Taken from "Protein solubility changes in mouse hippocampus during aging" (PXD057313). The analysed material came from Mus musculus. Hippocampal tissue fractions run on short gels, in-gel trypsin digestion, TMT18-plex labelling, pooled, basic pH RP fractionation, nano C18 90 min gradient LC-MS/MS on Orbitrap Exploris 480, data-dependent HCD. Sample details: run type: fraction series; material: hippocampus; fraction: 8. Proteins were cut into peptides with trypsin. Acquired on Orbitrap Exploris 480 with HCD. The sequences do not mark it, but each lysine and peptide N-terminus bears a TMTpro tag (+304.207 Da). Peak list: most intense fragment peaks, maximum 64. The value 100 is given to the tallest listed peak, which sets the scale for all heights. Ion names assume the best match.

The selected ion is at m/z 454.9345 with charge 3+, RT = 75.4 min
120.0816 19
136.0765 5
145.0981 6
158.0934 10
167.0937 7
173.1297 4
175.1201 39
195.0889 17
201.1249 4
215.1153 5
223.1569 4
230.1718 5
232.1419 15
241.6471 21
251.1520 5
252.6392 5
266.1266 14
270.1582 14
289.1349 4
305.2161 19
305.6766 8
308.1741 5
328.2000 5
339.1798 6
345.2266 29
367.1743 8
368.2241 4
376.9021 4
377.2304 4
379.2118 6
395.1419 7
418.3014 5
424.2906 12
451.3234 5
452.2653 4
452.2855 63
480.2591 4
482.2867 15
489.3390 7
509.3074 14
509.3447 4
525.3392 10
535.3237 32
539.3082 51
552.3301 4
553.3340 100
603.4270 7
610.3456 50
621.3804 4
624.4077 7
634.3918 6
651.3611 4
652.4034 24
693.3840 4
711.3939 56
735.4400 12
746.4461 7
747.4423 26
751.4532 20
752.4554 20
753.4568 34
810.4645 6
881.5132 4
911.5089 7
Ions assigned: 175.1201 (y1) | 232.1419 (y2) | 345.2266 (y3) | 482.2867 (y4) | 241.6471 (y4++) | 539.3082 (y5) | 270.1582 (y5++) | 610.3456 (y6) | 305.6766 (y6++) | 711.3939 (y7) | 810.4645 (y8) | 911.5089 (y9) | 452.2855 (b1) | 553.3340 (b2) | 652.4034 (b3) | 753.4568 (b4) | 881.5132 (b6) | 158.0934 (y1-NH3) | 215.1153 (y2-NH3) | 328.2000 (y3-NH3) | 693.3840 (y7-H2O) | 535.3237 (b2-H2O) | 634.3918 (b3-H2O) | 735.4400 (b4-H2O) | 424.2906 (a1) | 525.3392 (a2) | 624.4077 (a3) | 167.0937 (int(GH-CO)) | 173.1297 (int(TV-CO)) | 195.0889 (int(GH)) | 201.1249 (int(TV)) | 223.1569 (int(HL-CO)) | 251.1520 (int(HL)) | 266.1266 (int(AGH)) | 308.1741 (int(GHL)) | 367.1743 (int(TAGH)) | 379.2118 (int(AGHL)) | 120.0816 (F immonium) | 305.2161 (cleaved tag)
Candidate: FTVTAGHLGR (prob. 99%)
Modifications: only the fixed ones
Formula: C55[13C]7H100N16[15N]2O16
Theoretical neutral mass: 1361.7740 Da
Precursor mass error: +5.6 ppm
Bonds covered: 9 of 9
Protein: Zinc finger ZZ-type and EF-hand domain-containing protein 1 (Zzef1, Q5SSH7)
Location: 2755-2764